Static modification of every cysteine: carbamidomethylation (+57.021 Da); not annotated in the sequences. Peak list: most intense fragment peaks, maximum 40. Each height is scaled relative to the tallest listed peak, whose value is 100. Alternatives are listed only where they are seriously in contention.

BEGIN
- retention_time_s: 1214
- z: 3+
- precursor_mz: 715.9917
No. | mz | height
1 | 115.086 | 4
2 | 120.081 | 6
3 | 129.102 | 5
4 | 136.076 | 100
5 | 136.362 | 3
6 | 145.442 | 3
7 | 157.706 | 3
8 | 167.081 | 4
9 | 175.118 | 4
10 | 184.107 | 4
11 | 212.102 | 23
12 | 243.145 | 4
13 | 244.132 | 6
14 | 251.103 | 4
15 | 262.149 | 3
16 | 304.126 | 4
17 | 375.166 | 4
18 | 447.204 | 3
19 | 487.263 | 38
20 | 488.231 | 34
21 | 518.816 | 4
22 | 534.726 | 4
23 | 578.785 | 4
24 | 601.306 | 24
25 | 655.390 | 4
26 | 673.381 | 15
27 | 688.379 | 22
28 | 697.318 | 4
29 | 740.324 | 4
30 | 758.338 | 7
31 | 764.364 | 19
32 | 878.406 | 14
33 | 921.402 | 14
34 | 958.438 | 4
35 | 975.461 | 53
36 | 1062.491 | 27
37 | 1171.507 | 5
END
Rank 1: NKNNEGTYYSPNYNPQSR
ID confidence: 0.99
Theoretical neutral mass: 2144.9512 Da | Precursor mass error: +1.0 ppm | Matched intensity: 81% | Source protein: Ceruloplasmin (CP, P00450) | Position in protein: 483-500 | Protein's organism: Homo sapiens | Order not shown by the fragments: N1-K2, N3-T7, P15-Q16
Explained peaks: 175.118 = y1 | 262.149 = y2 | 487.263 = y4 | 244.132 = y4++ | 601.306 = y5 | 764.364 = y6 | 878.406 = y7 | 975.461 = y8 | 488.231 = y8++ | 1062.491 = y9 | 243.145 = b2 | 758.338 = b7 | 921.402 = b8 | 1171.507 = b10 | 958.438 = y8-NH3 | 740.324 = b7-H2O | 184.107 = internal PN-CO | 212.102 = internal PN | 251.103 = internal YS | 375.166 = internal PNY | 136.076 = Imm-Y

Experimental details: In terms of species, the sample is from Homo sapiens. Conditions of this sample: material: urine; clinical group: healthy; extract: protein fraction (ultrafiltration retentate, digested); fraction: fraction 6; method: LC-MS/MS, Q Exactive. The peptide ions were fragmented by HCD.